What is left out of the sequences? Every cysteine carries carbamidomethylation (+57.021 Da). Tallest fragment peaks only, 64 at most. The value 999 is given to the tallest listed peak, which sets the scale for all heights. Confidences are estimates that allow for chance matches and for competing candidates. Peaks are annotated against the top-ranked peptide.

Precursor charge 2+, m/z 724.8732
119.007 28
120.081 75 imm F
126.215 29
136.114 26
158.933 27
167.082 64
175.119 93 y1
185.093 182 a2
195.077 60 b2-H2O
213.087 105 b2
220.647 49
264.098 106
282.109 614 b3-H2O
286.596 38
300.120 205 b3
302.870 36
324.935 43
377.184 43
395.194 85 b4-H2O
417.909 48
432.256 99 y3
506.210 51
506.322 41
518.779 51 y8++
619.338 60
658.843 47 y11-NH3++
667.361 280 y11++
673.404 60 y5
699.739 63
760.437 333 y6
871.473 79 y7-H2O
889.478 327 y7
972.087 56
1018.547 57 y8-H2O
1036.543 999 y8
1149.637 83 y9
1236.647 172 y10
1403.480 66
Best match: DPSIFESLQKER
Assignment confidence: very strong
Runners-up: nothing close
Precursor mass error: +0.8 ppm | Intensity explained: 82% | Cleavages seen: 9 of 11 | Species: Homo sapiens | Neutral mass: 1447.732 Da

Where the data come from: The sample material stems from Homo sapiens. Method used for fragmentation: HCD.